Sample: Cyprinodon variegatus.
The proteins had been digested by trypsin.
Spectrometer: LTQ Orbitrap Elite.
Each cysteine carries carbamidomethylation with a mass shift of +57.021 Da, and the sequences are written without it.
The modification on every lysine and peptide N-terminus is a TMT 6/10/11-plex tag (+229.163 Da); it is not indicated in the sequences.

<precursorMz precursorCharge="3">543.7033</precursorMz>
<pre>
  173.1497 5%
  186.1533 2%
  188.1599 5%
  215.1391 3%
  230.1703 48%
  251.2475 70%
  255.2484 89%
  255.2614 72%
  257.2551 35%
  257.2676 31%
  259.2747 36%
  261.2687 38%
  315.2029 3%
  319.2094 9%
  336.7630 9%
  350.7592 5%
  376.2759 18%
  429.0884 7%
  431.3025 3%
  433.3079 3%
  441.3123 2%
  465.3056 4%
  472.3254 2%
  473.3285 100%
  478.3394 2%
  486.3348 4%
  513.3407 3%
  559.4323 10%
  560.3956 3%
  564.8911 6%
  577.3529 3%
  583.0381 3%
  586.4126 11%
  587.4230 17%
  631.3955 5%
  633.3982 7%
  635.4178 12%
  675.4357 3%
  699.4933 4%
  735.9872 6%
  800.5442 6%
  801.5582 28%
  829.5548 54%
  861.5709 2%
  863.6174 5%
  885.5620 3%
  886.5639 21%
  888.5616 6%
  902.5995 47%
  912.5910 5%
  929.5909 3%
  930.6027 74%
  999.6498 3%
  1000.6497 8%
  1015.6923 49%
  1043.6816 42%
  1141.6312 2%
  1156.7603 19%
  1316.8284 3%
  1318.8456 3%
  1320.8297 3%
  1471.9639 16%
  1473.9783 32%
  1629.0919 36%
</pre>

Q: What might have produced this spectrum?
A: KLETLLPK (confidence 99%)

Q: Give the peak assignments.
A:
- y1, 376.2759
- y2, 473.3285
- y3, 586.4126
- y4, 699.4933
- y5, 800.5442
- y6, 929.5909
- b1, 587.4230
- b2(2+), 350.7592
- b3, 829.5548
- b4, 930.6027
- b5, 1043.6816
- b6, 1156.7603
- b4-H2O, 912.5910
- b5-H2O(2+), 513.3407
- a1, 559.4323
- a3, 801.5582
- a5, 1015.6923
- parent, 1629.0919
- tag ion, 230.1703